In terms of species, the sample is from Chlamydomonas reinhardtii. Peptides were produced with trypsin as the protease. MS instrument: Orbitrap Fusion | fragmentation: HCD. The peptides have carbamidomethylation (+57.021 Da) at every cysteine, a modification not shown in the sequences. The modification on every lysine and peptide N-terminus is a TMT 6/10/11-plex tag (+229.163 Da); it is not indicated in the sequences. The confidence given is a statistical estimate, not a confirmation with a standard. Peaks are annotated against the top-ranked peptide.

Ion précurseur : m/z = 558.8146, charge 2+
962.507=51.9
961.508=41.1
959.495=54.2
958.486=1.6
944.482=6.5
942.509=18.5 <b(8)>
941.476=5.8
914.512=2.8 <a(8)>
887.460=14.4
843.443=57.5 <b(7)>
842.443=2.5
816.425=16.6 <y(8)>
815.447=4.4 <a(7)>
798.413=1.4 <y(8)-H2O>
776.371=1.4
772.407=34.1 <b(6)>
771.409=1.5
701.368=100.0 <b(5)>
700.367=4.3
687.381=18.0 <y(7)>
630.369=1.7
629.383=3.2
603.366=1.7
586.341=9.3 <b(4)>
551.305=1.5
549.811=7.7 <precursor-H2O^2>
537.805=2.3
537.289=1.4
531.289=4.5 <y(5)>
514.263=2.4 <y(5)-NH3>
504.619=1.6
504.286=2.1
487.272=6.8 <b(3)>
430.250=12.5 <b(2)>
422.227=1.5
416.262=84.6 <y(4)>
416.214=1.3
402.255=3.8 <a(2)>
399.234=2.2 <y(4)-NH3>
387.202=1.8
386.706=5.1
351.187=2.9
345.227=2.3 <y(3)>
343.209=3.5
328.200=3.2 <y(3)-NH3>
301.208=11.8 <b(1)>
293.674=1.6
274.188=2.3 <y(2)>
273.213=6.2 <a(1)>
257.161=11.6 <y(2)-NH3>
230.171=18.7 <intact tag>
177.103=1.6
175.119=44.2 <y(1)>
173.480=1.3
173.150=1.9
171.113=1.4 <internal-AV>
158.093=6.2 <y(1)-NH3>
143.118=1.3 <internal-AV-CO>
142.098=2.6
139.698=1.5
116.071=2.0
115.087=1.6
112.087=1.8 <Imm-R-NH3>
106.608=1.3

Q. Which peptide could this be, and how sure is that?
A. AEGVDAAVR
Assignment confidence: 0.99

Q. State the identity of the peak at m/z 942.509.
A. The ion b(8) accounts for m/z 942.509: the first 8 residues (AEGVDAAV), charge 1+.

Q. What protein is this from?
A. Low-CO2 inducible protein LCIC (LciC, Q75NZ1), residues 215 to 223.

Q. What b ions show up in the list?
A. b1, b2, b3, b4, b5, b6, b7 and b8.